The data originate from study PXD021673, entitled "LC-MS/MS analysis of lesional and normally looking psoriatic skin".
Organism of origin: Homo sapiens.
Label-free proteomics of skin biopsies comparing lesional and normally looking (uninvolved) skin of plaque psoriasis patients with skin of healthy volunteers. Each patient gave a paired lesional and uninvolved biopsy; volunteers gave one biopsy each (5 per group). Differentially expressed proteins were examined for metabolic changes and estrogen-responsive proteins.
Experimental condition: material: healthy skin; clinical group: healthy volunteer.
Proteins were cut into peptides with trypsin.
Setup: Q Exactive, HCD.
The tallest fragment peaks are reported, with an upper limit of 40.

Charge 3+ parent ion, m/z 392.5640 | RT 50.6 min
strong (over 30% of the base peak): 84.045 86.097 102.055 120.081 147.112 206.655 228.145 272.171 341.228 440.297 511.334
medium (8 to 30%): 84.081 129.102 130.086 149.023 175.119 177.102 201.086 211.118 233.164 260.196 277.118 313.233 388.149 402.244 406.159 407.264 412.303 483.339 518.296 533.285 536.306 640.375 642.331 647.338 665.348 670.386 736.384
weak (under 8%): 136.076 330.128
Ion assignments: {"imm. L/I": 86.10, "b4": 440.30, "b3": 341.23, "imm. F": 120.08, "b2": 228.15, "y1": 147.11, "imm. E": 102.06, "b5": 511.33, "imm. E-H2O": 84.05, "y2": 260.20, "b2-NH3": 211.12, "y1-H2O": 129.10, "y4": 536.31, "y3": 407.26, "imm. K-NH3": 84.08, "y5": 665.35, "a4": 412.30, "y1-NH3": 130.09, "y6": 736.38, "a3": 313.23, "a5": 483.34, "b6": 640.38, "y5-H2O": 647.34, "y4-H2O": 518.30, "int. AE": 201.09, "int. EF": 277.12, "int. EEF-H2O": 388.15, "int. EEF": 406.16, "int. AEE": 330.13}
Candidates:
1. ARIVAEEFLK, very high, 99%
Modifications: none
Precursor error: -0.7 ppm
Cleavages seen: 8 of 9
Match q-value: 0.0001
Protein: Actin-related protein 2/3 complex subunit 4 (ARPC4, P59998)
Residues: 157-166
Precursor neutral mass: 1174.670 Da